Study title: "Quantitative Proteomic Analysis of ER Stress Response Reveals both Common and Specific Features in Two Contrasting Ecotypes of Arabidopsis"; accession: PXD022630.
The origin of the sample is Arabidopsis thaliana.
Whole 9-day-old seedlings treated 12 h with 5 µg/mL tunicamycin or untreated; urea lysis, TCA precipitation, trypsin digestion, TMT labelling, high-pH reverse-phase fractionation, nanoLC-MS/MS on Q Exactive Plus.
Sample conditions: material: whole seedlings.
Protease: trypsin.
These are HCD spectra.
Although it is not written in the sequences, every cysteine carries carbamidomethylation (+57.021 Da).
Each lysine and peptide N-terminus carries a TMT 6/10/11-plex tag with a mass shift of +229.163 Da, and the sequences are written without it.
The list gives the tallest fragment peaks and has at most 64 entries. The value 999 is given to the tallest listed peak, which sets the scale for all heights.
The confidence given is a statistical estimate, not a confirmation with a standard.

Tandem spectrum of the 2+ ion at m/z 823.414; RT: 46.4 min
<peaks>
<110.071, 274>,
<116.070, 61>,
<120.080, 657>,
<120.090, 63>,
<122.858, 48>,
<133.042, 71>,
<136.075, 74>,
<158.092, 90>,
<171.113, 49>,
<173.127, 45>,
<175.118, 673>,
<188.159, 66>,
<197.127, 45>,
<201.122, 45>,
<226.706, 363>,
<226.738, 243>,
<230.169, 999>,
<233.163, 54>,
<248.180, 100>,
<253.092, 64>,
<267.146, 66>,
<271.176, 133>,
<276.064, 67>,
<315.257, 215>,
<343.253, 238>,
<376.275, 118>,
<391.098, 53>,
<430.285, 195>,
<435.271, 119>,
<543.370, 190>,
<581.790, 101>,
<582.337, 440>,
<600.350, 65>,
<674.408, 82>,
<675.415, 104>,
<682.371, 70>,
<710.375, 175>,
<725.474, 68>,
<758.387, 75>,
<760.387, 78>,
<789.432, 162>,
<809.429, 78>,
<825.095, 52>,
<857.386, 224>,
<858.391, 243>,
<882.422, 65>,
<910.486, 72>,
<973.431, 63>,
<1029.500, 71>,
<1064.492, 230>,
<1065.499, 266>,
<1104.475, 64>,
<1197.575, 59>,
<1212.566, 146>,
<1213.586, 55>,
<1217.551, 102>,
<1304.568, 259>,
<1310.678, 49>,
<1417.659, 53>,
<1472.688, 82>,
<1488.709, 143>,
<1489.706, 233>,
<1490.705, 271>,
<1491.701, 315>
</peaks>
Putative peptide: LSLMDCDFFIR
Chance of being right: 99%
Next best: -
Formula: C71[13C]4H117N16[15N]O20S2
Calculated mass: 1644.8207 Da
Backbone bonds with an ion: 8 of 10
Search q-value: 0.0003
Neutral mass: 1644.813 Da
Fragment annotation: F immonium = 120.080, C(cam) immonium = 133.042, y1-17 = 158.092, y1 = 175.118, tag ion = 230.169, y2-17 = 271.176, a1 = 315.257, b1 = 343.253, b2 = 430.285, y3 = 435.271, b3 = 543.370, y4 = 582.337, b4 = 674.408, b5 = 789.432, y6 = 857.386, y6 M+1 = 858.391, b7 = 1064.492, b7 M+1 = 1065.499